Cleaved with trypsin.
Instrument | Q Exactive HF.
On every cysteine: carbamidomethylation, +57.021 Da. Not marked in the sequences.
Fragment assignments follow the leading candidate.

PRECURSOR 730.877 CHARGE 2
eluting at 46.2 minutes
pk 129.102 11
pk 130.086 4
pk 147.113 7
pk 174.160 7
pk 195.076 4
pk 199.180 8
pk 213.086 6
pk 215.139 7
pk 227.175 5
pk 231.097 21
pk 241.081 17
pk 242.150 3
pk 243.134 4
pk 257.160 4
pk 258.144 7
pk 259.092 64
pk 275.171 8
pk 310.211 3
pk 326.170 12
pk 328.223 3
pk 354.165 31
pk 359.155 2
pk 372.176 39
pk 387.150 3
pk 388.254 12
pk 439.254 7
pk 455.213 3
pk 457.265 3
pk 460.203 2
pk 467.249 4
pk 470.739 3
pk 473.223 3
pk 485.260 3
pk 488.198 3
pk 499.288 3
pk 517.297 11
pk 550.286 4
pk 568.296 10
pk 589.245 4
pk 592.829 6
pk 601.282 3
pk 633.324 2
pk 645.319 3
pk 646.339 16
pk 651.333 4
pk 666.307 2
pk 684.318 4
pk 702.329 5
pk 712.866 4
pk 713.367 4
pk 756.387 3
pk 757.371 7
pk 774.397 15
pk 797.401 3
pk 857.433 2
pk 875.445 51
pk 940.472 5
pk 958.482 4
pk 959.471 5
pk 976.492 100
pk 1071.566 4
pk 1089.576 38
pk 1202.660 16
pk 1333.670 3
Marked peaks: y(1) +K = 147.113; y(2) +Q = 275.171; y(3) +L = 388.254; y(4) +E = 517.297; y(5) +E = 646.339; y(6) +Q = 774.397; y(7) +T = 875.445; y(8) +T = 976.492; y(9) +L = 1089.576; y(10) +L = 1202.660; b(2) +EE = 259.092; b(3) +L = 372.176; b(4) +L = 485.260; y(1)-H2O = 129.102; y(1)-NH3 = 130.086; y(2)-H2O = 257.160; y(2)-NH3 = 258.144; y(4)-H2O = 499.288; y(6)-H2O = 756.387; y(6)-NH3 = 757.371; y(7)-H2O = 857.433; y(8)-H2O = 958.482; y(8)-NH3 = 959.471; y(9)-H2O = 1071.566; y(10)-H2O++ = 592.829; b(2)-H2O = 241.081; b(3)-H2O = 354.165; b(4)-H2O = 467.249; b(5)-H2O = 568.296; b(7)-H2O = 797.401; a(2) = 231.097; a(4) = 457.265; internal LL-CO = 199.180; internal LT = 215.139; internal LL = 227.175; internal LQ = 242.150; internal EL = 243.134; internal LLT-H2O = 310.211; internal LLT = 328.223; internal TQE = 359.155; internal QEE = 387.150; internal TTQE = 460.203; internal TQEE = 488.198
Top hit: EELLTTQEELQK (0.99)
Formula: C62H105N15O25
Monoisotopic mass: 1459.7406 Da
Explained intensity: 86%
Backbone bonds with an ion: 10 of 11
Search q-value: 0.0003
Neutral mass: 1459.739 Da
Stretches of unproven order: none